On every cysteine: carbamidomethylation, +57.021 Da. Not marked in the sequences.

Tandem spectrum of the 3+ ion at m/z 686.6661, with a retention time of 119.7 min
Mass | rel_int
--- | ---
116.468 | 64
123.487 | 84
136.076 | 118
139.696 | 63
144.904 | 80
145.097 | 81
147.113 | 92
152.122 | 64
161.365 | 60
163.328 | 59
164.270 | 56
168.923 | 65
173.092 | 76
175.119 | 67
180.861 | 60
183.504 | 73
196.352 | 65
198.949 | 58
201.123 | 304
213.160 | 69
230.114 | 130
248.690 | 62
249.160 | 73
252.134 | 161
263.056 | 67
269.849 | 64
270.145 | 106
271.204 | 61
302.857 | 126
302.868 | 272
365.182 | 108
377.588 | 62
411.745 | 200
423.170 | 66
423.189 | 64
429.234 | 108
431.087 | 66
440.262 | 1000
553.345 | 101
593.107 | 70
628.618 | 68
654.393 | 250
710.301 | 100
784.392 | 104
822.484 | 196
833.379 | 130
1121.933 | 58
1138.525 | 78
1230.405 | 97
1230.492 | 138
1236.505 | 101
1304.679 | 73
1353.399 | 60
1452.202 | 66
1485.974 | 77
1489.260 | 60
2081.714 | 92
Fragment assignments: 175.12 -> y1 +R, 440.26 -> y4 +PAP, 553.35 -> y5 +L, 654.39 -> y6 +T, 822.48 -> y8 +PA, 411.75 -> y8^2+, 213.16 -> b2 +VL, 429.23 -> b4 +DT, 1236.51 -> b11, 1138.53 -> b11-H3PO4, 252.13 -> internal PAT-H2O, 270.15 -> internal PAT
Shortlist: {"VLDTPLS[Phospho]EGDEPATLPAPR": "medium", "VLDT[Phospho]PLSEGDEPATLPAPR": "very low"}
Positional isomers that this scan does not fully resolve.
Taxon: Homo sapiens; Measured neutral mass: 2056.976 Da

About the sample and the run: Sample species: Homo sapiens. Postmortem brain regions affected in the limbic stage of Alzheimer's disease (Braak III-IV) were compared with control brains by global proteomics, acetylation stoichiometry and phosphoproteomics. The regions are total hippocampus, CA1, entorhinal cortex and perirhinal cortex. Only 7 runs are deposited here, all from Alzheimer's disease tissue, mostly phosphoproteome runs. Proteins were subjected to digestion with trypsin. The instrument was Q Exactive HF, and the fragmentation method was HCD.